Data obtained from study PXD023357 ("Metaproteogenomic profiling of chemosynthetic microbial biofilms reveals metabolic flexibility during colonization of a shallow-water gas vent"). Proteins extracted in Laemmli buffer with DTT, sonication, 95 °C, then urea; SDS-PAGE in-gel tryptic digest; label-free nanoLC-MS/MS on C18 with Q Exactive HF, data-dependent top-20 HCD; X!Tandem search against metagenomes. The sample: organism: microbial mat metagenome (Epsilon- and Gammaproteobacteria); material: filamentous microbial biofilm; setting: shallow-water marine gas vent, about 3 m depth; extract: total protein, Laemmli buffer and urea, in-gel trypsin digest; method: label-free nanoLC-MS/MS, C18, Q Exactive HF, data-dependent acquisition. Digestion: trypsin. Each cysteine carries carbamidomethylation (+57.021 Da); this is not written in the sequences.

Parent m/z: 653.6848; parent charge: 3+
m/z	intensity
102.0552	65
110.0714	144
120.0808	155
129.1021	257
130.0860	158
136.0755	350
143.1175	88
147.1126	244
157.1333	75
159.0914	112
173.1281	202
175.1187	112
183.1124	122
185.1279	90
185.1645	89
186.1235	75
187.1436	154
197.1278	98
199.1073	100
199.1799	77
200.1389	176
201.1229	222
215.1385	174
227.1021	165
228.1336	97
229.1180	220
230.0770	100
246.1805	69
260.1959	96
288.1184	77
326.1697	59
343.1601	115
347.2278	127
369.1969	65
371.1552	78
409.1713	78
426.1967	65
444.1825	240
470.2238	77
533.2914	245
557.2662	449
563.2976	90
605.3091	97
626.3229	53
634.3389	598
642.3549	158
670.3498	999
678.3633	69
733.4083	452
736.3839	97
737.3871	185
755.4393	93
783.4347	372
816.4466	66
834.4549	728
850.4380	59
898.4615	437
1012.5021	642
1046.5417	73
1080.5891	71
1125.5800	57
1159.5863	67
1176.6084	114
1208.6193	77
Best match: RGDDILIDNLTITGESVK [confident, 99%]
Modifications: none
Elemental formula: C83H143N23O31
Theoretical neutral mass: 1958.0320 Da
Explained intensity: 65%
Neutral mass: 1958.033 Da
Assignments: 102.0552: E immonium, 129.1021: y1-H2O, 130.0860: y1-NH3, 147.1126: y1, 187.1436: internal-LT-CO, 197.1278: internal-LT-H2O, 200.1389: internal-NL-CO, 201.1229: internal-DI-CO, 215.1385: internal-LT, 228.1336: internal-NL, 229.1180: internal-DI, 230.0770: internal-DN, 246.1805: y2, 288.1184: internal-TGE, 343.1601: internal-IDN, 444.1825: b4, 557.2662: b5, 563.2976: b10 2+, 605.3091: b11-NH3 2+, 642.3549: a6, 670.3498: b6, 733.4083: y7, 755.4393: a7, 783.4347: b7, 816.4466: y8-H2O, 834.4549: y8, 898.4615: b8, 1012.5021: b9, 1125.5800: b10, 1159.5863: y11-NH3, 1176.6084: y11, 1208.6193: b11-H2O